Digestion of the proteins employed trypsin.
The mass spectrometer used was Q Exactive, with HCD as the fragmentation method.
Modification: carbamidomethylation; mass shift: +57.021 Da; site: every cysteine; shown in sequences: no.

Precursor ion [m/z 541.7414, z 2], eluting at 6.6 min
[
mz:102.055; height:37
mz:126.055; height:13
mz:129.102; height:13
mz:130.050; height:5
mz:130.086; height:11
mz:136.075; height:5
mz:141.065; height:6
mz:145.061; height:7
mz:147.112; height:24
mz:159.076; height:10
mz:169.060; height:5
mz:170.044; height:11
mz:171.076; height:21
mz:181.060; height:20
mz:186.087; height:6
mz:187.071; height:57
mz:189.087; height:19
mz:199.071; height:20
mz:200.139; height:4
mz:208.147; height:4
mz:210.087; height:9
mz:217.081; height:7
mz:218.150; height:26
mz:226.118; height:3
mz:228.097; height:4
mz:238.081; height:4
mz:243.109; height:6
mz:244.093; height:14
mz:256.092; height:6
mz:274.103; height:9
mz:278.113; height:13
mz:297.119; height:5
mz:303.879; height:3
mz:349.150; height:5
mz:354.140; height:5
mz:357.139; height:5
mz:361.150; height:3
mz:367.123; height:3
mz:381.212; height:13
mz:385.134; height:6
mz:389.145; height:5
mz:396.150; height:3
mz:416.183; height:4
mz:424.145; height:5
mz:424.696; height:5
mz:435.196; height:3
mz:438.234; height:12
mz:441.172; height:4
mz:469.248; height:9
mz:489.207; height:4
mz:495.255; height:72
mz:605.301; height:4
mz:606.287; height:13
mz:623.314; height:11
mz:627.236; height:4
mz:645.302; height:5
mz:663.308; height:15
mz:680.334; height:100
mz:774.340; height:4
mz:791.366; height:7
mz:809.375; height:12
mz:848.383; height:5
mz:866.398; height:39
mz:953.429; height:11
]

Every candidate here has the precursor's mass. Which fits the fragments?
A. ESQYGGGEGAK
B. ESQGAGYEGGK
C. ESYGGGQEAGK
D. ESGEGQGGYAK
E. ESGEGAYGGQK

Selected: D, ESGEGQGGYAK. b and y ions that find a matching peak: 5 for A, 4 for B, 4 for C, 12 for D and 8 for E.

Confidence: 0.99
Fragment ions: 102.055 is a1, 129.102 is y1-H2O, 130.086 is y1-NH3, 136.075 is imm(Y), 145.061 is internal-SG, 147.112 is y1, 159.076 is internal-GE-CO, 169.060 is internal-GE-H2O, 186.087 is internal-GQ, 187.071 is internal-GE, 189.087 is a2, 199.071 is b2-H2O, 200.139 is y2-H2O, 217.081 is b2, 218.150 is y2, 243.109 is internal-GQG, 244.093 is internal-GEG, 256.092 is b3-H2O, 274.103 is b3, 278.113 is internal-GGY, 349.150 is internal-GGYA, 381.212 is y3, 385.134 is b4-H2O, 424.696 is y9-H2O^2, 438.234 is y4, 495.255 is y5, 606.287 is y6-NH3, 623.314 is y6, 627.236 is b7-H2O, 663.308 is y7-NH3, 680.334 is y7, 791.366 is y8-H2O, 809.375 is y8, 848.383 is y9-H2O, 866.398 is y9, 953.429 is y10